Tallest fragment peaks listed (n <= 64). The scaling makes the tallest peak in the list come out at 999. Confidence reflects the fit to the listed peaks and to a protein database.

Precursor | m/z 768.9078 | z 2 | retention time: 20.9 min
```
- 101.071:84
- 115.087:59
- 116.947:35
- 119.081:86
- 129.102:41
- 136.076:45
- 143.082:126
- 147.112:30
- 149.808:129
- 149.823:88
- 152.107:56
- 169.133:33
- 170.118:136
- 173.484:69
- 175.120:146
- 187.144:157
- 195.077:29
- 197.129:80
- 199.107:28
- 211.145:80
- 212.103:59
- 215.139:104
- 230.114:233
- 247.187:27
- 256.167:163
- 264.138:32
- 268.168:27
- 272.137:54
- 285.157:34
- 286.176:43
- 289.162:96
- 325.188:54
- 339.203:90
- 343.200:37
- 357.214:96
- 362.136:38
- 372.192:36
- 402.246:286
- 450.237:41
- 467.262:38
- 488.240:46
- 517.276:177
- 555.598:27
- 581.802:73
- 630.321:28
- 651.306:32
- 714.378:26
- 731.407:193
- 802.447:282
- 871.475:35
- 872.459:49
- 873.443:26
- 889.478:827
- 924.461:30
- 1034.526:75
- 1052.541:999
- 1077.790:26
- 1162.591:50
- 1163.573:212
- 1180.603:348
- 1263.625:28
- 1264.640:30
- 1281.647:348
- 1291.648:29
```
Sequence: AALTQYSAK[+86.0368]DINR
P(correct): 90%
Formula: C66H109N19O23; Theoretical neutral mass: 1535.7944 Da; Precursor error: +4.3 ppm; Matched intensity: 81%; Bond coverage: 11 of 12; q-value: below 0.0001; Protein: SRC kinase signaling inhibitor 1 (Srcin1, Q9QWI6); Taxon: Mus musculus
Assigned peaks: immonium Q = 101.07, a2 = 115.09, immonium Y = 136.08, b2 = 143.08, y1 = 175.12, int LT-CO = 187.14, int LT-H2O = 197.13, int TQ-H2O = 212.10, int LT = 215.14, int TQ = 230.11, b3 = 256.17, y2-NH3 = 272.14, int AK[+86.0368] = 286.18, y2 = 289.16, int LTQ-H2O = 325.19, b4-H2O = 339.20, int LTQ = 343.20, b4 = 357.21, y3 = 402.25, b5-H2O = 467.26, int SAK[+86.0368]D = 488.24, y4 = 517.28, y9-H2O^2 = 581.80, b6-H2O = 630.32, y5-NH3 = 714.38, y5 = 731.41, y6 = 802.45, y7-H2O = 871.48, y7 = 889.48, y8-H2O = 1034.53, y8 = 1052.54, y9-H2O = 1162.59, y9-NH3 = 1163.57, y9 = 1180.60, y10 = 1281.65

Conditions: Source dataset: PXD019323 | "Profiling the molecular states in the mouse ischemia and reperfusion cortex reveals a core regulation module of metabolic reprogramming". Source organism: Mus musculus. Protease: trypsin. Acquisition details: instrument Q Exactive Plus, fragmentation HCD.